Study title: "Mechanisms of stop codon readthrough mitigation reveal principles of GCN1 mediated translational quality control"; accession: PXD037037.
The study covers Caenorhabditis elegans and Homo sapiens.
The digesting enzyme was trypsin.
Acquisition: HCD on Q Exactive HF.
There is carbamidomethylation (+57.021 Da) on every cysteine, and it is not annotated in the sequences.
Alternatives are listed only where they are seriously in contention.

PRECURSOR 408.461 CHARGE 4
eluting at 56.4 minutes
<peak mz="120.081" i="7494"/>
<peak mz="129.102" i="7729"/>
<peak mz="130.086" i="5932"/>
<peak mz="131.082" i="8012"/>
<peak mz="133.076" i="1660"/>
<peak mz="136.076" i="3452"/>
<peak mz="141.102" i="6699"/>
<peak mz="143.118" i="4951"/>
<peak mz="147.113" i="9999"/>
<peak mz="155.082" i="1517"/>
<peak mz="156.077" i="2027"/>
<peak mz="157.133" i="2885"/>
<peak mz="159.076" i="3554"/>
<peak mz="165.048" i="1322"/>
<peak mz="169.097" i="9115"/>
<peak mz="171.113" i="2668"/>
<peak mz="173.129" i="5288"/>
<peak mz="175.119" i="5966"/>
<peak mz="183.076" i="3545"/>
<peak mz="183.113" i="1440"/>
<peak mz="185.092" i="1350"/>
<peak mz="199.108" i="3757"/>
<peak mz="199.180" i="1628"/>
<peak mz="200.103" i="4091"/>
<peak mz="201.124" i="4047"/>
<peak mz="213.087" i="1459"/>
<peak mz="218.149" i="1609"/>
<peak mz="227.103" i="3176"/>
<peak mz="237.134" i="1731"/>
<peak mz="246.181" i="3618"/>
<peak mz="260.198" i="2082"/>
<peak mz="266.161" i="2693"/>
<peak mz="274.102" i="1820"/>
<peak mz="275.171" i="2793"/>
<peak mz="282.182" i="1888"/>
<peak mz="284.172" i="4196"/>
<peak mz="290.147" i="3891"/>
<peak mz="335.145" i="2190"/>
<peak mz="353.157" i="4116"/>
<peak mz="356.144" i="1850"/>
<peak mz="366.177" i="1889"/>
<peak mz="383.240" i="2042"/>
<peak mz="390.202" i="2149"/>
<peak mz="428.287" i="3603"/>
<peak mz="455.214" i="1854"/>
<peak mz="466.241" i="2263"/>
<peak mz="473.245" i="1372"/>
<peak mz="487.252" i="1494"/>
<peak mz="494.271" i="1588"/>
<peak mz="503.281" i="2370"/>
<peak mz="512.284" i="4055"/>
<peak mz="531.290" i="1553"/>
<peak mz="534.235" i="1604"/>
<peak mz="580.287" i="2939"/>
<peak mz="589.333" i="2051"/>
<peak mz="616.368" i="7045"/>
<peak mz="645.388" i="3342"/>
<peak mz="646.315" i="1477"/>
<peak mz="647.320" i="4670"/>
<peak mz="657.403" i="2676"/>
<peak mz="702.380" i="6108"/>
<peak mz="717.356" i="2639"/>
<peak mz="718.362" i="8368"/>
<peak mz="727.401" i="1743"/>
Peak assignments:
147.11	y1
284.17	y2
383.24	y3
512.28	y4
353.16	b3
466.24	b4
580.29	b5
129.10	y1-H2O
130.09	y1-NH3
266.16	y2-H2O
494.27	y4-H2O
335.15	b3-H2O
Rank 1: SQHINPEEAIEVHK
ID confidence: 99%
Mods: none
Chemical formula: C70H111N21O24
Monoisotopic mass: 1629.8111 Da
Share of listed intensity explained: 23%
Bond coverage: 7 of 13
Protein match: N-acyl-phosphatidylethanolamine-hydrolyzing phospholipase D 2 (nape-2, Q965X9)
Position in protein: 283-296
Species: Caenorhabditis elegans
Observed mass: 1629.815 Da
Order not fixed by the main ion series: S1-H3, P6-I10